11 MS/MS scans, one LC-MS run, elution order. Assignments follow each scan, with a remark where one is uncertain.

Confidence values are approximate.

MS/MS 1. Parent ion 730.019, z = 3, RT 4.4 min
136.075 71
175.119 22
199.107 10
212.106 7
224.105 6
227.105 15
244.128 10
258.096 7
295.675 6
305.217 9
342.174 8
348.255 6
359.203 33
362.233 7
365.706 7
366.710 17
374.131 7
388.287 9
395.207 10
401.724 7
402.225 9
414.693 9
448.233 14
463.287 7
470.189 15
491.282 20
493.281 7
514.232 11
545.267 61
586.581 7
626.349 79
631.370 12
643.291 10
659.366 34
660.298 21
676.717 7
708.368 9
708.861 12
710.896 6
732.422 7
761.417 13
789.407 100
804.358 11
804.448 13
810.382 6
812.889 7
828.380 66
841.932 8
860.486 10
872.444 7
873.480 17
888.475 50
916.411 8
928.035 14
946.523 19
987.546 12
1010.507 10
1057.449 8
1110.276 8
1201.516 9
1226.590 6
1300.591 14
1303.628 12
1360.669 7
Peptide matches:
1. (+304.21)-ASYYVVSGNDPAN(+0.98)GEPSR (near certain)
Matched peaks: 136.08 = imm Y, 175.12 = y1, 244.13 = int. VSG, 305.22 = whole tag, 342.17 = y3-17, 348.26 = a1, 359.20 = y3, 374.13 = int. SGND, 414.69 = y8^2+, 463.29 = b2, 470.19 = int. PAN(+0.98)GE, 545.27 = y5, 626.35 = b3, 660.30 = y6, 761.42 = a4, 789.41 = b4, 810.38 = y8-18, 828.38 = y8, 860.49 = a5, 888.48 = b5, 987.55 = b6, 1057.45 = y10, 1201.52 = y12, 1300.59 = y13, 1360.67 = b10

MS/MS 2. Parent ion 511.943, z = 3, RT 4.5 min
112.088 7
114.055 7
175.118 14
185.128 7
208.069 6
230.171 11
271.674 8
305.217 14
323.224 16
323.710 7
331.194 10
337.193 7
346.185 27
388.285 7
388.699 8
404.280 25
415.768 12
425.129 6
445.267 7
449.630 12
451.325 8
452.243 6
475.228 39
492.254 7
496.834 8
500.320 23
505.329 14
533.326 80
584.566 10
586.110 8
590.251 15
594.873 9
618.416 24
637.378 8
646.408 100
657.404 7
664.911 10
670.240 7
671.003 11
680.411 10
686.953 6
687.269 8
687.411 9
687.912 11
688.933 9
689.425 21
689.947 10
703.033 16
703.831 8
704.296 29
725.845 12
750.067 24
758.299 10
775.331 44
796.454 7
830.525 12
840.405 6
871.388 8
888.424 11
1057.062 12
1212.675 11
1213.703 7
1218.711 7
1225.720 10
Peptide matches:
1. (+304.21)-VEIIANDQ(+0.98)GNR (likely)
2. (+304.21)-VEILANDQ(+0.98)GNR (long shot)
3. (+304.21)-VEIIANDQGN(+0.98)R (long shot)
Matched peaks, taking the likeliest candidate: 112.09 = imm R-17, 175.12 = y1, 185.13 = int. IA, 305.22 = whole tag, 346.19 = y3, 404.28 = b1, 475.23 = y4, 492.25 = y9-18^2+, 505.33 = a2, 533.33 = b2, 590.25 = y5, 618.42 = a3, 646.41 = b3, 687.27 = y6-17, 704.30 = y6, 758.30 = y7-17, 775.33 = y7, 830.53 = b5, 871.39 = y8-17, 888.42 = y8

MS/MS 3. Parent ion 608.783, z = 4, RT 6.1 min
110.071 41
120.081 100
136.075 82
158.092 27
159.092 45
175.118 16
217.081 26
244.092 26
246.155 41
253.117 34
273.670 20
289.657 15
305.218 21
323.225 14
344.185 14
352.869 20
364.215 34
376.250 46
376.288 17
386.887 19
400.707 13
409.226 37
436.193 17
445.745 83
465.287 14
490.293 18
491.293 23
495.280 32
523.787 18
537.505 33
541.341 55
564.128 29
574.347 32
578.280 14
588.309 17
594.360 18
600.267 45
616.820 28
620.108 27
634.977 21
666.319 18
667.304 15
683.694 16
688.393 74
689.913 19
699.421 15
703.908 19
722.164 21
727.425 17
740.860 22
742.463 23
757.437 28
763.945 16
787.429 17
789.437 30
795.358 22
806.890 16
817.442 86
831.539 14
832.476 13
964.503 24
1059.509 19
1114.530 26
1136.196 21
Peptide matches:
1. (+304.21)-VHWYVGEGM(+15.99)EEGEFSEAR (near certain)
Matched peaks: 110.07 = imm H, 120.08 = imm F, 136.08 = imm Y, 158.09 = y1-17, 159.09 = imm W, 175.12 = y1, 244.09 = int. GEG, 246.16 = y2, 364.22 = b3^2+, 376.29 = a1, 445.75 = b4^2+, 495.28 = b5^2+, 523.79 = b6^2+, 541.34 = b2, 588.31 = b7^2+, 616.82 = b8^2+, 699.42 = a3, 727.43 = b3, 795.36 = y7

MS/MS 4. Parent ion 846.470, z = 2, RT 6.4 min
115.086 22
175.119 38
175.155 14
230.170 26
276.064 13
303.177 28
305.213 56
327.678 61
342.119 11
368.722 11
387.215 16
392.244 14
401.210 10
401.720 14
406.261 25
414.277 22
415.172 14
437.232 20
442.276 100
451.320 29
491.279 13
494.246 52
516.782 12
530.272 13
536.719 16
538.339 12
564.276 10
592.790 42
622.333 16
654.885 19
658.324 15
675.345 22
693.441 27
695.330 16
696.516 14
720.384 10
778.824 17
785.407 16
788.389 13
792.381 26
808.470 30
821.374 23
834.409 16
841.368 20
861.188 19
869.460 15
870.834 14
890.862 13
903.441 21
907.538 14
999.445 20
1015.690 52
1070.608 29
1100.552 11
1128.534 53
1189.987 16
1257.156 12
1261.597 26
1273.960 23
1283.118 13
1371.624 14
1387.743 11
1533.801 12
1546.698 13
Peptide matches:
1. (+304.21)-TTDYVDEIK(+304.21) (near certain)
Matched peaks: 305.21 = whole tag, 406.26 = b1, 451.32 = y1, 622.33 = b3, 693.44 = y3, 808.47 = y4, 907.54 = y5, 1070.61 = y6, 1128.53 = b7

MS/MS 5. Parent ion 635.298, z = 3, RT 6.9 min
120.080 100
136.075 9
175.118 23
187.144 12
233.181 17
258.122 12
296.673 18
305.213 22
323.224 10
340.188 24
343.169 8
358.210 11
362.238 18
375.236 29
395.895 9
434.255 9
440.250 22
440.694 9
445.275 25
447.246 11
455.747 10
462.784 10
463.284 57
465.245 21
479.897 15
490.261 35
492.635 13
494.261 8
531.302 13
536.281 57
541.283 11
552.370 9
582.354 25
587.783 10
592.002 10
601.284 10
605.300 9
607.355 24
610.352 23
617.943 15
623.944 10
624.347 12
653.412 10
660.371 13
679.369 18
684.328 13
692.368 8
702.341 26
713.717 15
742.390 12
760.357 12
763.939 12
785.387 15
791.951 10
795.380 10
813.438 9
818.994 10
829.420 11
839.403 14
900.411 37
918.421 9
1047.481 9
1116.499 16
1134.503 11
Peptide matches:
1. (+304.21)-GTFC(+57.02)SFDT(-18.01)PDDSIR (likely)
2. (+304.21)-GTFC(+57.02)SFDTPD(-18.01)DSIR (long shot)
Matched peaks, taking the likeliest candidate: 120.08 = imm F, 175.12 = y1, 305.21 = whole tag, 358.21 = y3-17, 362.24 = b1, 375.24 = y3, 445.28 = b2-18, 463.28 = b2, 490.26 = y4, 582.35 = a3, 605.30 = y5, 610.35 = b3, 684.33 = y6-18, 702.34 = y6, 785.39 = y7, 839.40 = b5-18, 900.41 = y8, 1047.48 = y9, 1116.50 = y10-18, 1134.50 = y10

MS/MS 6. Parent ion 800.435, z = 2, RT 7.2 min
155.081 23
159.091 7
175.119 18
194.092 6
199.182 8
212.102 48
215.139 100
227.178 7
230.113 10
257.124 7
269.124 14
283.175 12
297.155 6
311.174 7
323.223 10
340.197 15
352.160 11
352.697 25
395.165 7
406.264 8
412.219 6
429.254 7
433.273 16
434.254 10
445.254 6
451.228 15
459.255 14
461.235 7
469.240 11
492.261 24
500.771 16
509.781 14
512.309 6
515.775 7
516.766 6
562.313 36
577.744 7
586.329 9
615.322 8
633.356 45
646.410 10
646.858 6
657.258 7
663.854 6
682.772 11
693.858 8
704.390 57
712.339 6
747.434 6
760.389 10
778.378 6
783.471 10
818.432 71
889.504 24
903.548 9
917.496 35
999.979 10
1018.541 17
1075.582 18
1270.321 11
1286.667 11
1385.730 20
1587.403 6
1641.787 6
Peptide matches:
1. (+304.21)-GAEAANVTGPGGVPV (near certain)
Matched peaks: 155.08 = int. GP, 212.10 = int. GPG, 215.14 = y2, 257.12 = int. AAN, 269.12 = int. GPGG, 433.27 = b2, 562.31 = b3, 633.36 = b4, 704.39 = b5, 818.43 = b6, 889.50 = a7, 917.50 = b7, 1018.54 = b8, 1075.58 = b9, 1286.67 = b12, 1385.73 = b13

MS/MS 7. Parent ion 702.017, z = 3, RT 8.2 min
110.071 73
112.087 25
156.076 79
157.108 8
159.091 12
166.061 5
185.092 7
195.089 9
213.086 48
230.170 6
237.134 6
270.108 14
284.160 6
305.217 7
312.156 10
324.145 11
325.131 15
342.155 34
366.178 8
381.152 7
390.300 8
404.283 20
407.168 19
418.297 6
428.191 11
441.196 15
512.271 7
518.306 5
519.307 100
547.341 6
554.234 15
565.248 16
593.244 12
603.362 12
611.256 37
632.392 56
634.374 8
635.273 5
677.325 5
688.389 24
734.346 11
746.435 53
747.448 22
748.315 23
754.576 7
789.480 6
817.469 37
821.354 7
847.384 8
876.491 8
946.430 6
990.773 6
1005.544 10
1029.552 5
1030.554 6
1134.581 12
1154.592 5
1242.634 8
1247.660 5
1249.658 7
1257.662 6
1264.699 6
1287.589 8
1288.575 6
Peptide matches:
1. (+304.21)-VDINAPDVEVHGPDWH (near certain)
Matched peaks: 110.07 = imm H, 156.08 = y1, 159.09 = imm W, 185.09 = int. PD-28, 195.09 = int. HG, 213.09 = int. PD, 237.13 = int. VH, 270.11 = int. GPD, 305.22 = whole tag, 312.16 = int. PDV, 324.15 = y2-18, 342.16 = y2, 366.18 = int. EVH, 404.28 = b1, 407.17 = int. HGPD, 441.20 = int. PDVE, 519.31 = b2, 554.23 = y4, 593.24 = y5-18, 611.26 = y5, 632.39 = b3, 677.33 = int. PDVEVH, 746.44 = b4, 748.32 = y6, 789.48 = a5, 817.47 = b5, 847.38 = y7, 1029.55 = b7, 1030.55 = b7 isotope, 1257.66 = b9

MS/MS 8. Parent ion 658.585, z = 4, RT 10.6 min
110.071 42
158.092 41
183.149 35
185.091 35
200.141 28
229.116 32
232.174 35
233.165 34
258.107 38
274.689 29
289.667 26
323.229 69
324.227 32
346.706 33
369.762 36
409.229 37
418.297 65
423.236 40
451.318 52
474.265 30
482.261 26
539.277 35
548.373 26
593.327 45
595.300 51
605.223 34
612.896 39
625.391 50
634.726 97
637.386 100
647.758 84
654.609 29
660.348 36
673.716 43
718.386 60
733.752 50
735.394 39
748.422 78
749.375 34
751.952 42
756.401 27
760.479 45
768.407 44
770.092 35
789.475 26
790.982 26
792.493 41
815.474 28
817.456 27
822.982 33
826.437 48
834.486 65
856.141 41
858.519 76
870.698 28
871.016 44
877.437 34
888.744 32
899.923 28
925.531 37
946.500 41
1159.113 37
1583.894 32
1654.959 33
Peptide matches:
1. (+304.21)-LC(+57.02)R(+0.98)VEQDLAMGTDAEGEK(+304.21) (toss-up)
Matched peaks: 258.11 = int. AEG, 409.23 = b4-17^2+, 418.30 = b1, 451.32 = y1, 482.26 = b5^2+, 595.30 = b7-17^2+, 637.39 = y3, 660.35 = b8^2+, 718.39 = b3-17, 748.42 = y4-18, 817.46 = b4-17, 834.49 = b4, 946.50 = b5-17

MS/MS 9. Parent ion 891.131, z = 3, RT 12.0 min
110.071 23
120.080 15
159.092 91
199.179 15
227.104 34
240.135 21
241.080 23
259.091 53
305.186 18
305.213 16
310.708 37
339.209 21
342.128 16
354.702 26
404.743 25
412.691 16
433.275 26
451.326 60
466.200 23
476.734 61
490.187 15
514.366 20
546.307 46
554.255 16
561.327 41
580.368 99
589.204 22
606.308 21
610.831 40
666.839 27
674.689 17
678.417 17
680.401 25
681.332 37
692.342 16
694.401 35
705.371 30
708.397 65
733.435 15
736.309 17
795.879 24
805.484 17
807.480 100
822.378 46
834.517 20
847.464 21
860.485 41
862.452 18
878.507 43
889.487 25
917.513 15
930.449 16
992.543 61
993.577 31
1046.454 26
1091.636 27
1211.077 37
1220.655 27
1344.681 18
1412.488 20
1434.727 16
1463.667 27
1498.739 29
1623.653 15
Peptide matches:
1. (+304.21)-QQFVANVEEEEAWINEK(+304.21) (near certain)
Matched peaks: 120.08 = imm F, 159.09 = imm W, 241.08 = int. EE-18, 259.09 = int. EE, 305.21 = whole tag, 433.28 = b1, 451.33 = y1, 561.33 = b2, 580.37 = y2, 680.40 = a3, 694.40 = y3, 708.40 = b3, 807.48 = b4, 860.49 = b5-18, 878.51 = b5, 992.54 = b6, 993.58 = y5, 1091.64 = b7, 1220.66 = b8, 1434.73 = y9-17

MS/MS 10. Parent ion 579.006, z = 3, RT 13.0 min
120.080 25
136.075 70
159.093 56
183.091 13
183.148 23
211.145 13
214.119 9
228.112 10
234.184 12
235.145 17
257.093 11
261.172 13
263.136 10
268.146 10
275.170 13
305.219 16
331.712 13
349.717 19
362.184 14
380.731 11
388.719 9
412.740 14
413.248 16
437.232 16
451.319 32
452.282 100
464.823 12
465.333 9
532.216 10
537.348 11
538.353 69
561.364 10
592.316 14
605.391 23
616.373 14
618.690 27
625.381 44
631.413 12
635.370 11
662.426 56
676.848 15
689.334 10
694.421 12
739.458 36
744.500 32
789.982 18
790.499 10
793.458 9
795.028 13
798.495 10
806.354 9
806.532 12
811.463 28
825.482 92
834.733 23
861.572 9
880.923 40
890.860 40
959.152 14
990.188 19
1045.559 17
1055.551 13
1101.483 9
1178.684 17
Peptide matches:
1. (+304.21)-FPIYVWSSK(+304.21) (near certain)
Matched peaks: 120.08 = imm F, 136.08 = imm Y, 159.09 = imm W, 183.15 = int. PI-28, 211.15 = int. PI, 235.15 = int. YV-28, 263.14 = int. YV, 451.32 = y1, 452.28 = b1, 538.35 = y2, 625.38 = y3, 662.43 = b3, 793.46 = y4-18, 811.46 = y4, 825.48 = b4

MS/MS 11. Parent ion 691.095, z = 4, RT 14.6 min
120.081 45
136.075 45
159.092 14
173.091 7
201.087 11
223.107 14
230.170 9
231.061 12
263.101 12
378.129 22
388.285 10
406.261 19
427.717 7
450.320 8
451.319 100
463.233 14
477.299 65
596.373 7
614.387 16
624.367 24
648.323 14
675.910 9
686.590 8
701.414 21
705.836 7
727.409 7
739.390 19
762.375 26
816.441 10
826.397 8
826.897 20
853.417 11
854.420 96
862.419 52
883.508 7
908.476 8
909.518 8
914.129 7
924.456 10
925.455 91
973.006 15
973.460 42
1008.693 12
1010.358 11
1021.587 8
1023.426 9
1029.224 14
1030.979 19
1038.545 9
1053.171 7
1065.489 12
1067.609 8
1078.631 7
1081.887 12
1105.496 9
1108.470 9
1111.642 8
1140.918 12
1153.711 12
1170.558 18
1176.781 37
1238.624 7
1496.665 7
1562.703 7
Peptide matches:
1. (+304.21)-TAFDDAIAELDTLNEDSYK(+304.21) with a sodium ion in place of a proton (+21.982 Da); the site is not settled (very likely)
Matched peaks: 120.08 = imm F, 136.08 = imm Y, 173.09 = int. AE-28, 201.09 = int. AE, 231.06 = int. DD, 263.10 = int. FD, 378.13 = int. FDD, 406.26 = b1, 451.32 = y1, 477.30 = b2, 596.37 = a3, 614.39 = y2, 624.37 = b3, 648.32 = y8^2+, 686.59 = precursor-18^4+, 701.41 = y3, 705.84 = y9^2+, 739.39 = b4, 762.38 = y10^2+, 816.44 = y4, 826.90 = y11^2+, 853.42 = y12-18^2+, 854.42 = b5, 862.42 = y12^2+, 925.46 = b6, 1038.55 = b7, 1238.62 = b9

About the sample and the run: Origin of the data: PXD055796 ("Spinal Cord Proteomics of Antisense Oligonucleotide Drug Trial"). In terms of species, the sample is from Homo sapiens. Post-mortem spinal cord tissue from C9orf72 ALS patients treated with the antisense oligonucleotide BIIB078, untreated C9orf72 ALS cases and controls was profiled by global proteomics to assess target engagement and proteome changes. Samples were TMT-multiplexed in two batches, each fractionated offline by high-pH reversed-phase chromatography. Conditions of this sample: run type: fraction series; material: spinal cord tissue; extract: high-pH reversed-phase peptide fraction; fraction: 54. The digesting enzyme was trypsin. Acquisition details: instrument Orbitrap Astral, fragmentation HCD.